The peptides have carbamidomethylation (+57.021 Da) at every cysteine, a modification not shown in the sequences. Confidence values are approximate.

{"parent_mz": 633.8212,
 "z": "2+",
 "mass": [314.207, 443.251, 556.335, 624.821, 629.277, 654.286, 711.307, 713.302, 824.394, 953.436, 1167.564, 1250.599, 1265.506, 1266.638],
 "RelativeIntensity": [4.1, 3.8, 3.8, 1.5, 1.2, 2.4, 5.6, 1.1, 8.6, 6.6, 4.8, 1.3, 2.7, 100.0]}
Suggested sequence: VK[+86.0368]EIGSTM[+15.9949]SGR, probability 0.90
Mods: hydroxyisobutyrylation on K2 and oxidation on M8; Formula: C51H91N15O20S; Theoretical neutral mass: 1265.6286 Da; Cleavages seen: 5 of 10; Precursor neutral mass: 1265.628 Da
Fragment annotation: 314.207 is b2, 443.251 is b3, 556.335 is b4, 624.821 is p-H2O 2+, 654.286 is y6, 711.307 is y7, 824.394 is y8, 953.436 is y9, 1167.564 is y10, 1266.638 is p

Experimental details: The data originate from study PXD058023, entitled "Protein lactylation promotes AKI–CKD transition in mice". Sample organism: Mus musculus. Conditions of this sample: material: kidney. Peptides were produced with trypsin as the protease. Note that the instrument was timsTOF Pro. Fragments with a clear isotope pattern were recalculated as singly charged ions.